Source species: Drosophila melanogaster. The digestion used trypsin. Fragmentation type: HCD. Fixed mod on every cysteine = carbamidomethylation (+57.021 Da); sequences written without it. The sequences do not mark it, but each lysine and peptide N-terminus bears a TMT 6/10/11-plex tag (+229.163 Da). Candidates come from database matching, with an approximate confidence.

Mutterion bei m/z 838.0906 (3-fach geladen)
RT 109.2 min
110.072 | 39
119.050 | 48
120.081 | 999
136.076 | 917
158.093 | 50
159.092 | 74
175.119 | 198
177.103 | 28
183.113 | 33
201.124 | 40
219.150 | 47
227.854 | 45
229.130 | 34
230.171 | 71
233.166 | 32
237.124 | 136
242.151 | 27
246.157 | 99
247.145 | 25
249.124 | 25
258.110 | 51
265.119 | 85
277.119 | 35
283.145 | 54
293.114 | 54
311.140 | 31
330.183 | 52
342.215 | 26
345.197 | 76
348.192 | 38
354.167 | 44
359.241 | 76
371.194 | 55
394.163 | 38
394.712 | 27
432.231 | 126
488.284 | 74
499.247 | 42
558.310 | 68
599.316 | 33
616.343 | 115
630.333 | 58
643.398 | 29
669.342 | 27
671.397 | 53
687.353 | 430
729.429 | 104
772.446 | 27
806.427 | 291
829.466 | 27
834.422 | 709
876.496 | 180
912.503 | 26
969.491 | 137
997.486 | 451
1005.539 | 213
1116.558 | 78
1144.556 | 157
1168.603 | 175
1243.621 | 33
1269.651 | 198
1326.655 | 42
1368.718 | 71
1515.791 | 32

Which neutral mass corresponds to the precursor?
From (m/z − 1.00728) × 3 we get 2511.250 Da.

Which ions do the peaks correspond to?
120.081 immonium F, 136.076 immonium Y, 158.093 y1-NH3+, 175.119 y1+, 183.113 internal VT-H2O, 201.124 internal VT, 219.150 internal FV-CO, 229.130 y2-NH3+, 230.171 whole tag, 237.124 internal TY-CO, 242.151 internal LQ, 246.157 y2+, 247.145 internal FV, 249.124 internal EF-CO, 258.110 internal QE, 265.119 internal TY, 277.119 internal EF, 283.145 internal FY-CO, 293.114 internal YE, 311.140 internal FY, 330.183 internal FVT-H2O, 342.215 y3-NH3+, 345.197 b1+, 348.192 internal FVT, 359.241 y3+, 371.194 internal LQE, 394.163 internal TYE, 432.231 b2+, 488.284 y4+, 599.316 y5-NH3+, 616.343 y5+, 630.333 b4+, 669.342 b5-H2O+, 687.353 b5+, 729.429 y6+, 806.427 a6+, 834.422 b6+, 876.496 y7+, 969.491 a7+, 997.486 b7+, 1005.539 y8+, 1116.558 a8+, 1144.556 b8+, 1168.603 y9+, 1243.621 b9+, 1269.651 y10+, 1326.655 b10-H2O+, 1368.718 y11+, 1515.791 y12+

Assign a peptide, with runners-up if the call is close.
DSPTGFYFVTYEFLQELAR
Posterior probability: 0.99
Lower-ranked matches: none found

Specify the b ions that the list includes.
b1, b2, b4, b5, b6, b7, b8 and b9.